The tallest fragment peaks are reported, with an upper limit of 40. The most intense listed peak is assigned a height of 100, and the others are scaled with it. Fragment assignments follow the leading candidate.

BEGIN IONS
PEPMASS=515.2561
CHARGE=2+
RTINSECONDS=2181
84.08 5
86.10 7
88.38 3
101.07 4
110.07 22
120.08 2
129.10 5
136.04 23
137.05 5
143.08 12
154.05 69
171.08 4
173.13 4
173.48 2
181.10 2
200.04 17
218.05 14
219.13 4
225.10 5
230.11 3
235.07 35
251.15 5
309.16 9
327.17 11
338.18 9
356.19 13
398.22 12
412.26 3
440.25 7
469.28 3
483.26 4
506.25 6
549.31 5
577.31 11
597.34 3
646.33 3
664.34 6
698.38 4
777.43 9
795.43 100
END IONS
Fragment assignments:
  86.10 imm. L/I
  101.07 imm. Q
  110.07 imm. H
  171.08 b2-CH4SO+
  219.13 y2+
  225.10 int HS
  230.11 int TQ
  235.07 b2+
  251.15 int LH
  309.16 int PTQ-H2O
  327.17 int PTQ
  338.18 y3-H2O+
  356.19 y3+
  398.22 y7++
  440.25 int PTQL
  469.28 y4+
  483.26 p-CH4SO++
  506.25 p-H2O++
  577.31 int PTQLH
  597.34 y5+
  664.34 int PTQLHS
  698.38 y6+
  777.43 y7-H2O+
  795.43 y7+
Best candidate: SM[Oxidation]PTQLHSL, probability 99%
Modified residues: oxidation on M2; Chemical formula: C43H72N12O15S; Error: +1.5 ppm; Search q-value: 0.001; Taxon: Homo sapiens; Measured neutral mass: 1028.498 Da

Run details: Sample species: Homo sapiens. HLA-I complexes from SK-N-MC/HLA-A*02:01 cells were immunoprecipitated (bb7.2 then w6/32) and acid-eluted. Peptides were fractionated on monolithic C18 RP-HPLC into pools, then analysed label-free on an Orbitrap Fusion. Experimental condition: run type: fraction series; strain: SK-N-MC expressing HLA-A*02:01; material: cells; health: Ewing sarcoma; treatment: interferon gamma; dose: 100 IU/mL; time: 24 h; extract: HLA class I peptides (bb7.2 immunoprecipitation); fraction: 7. The experiment did not involve protease digestion of the sample. Fragmentation: HCD; instrument: Orbitrap Fusion.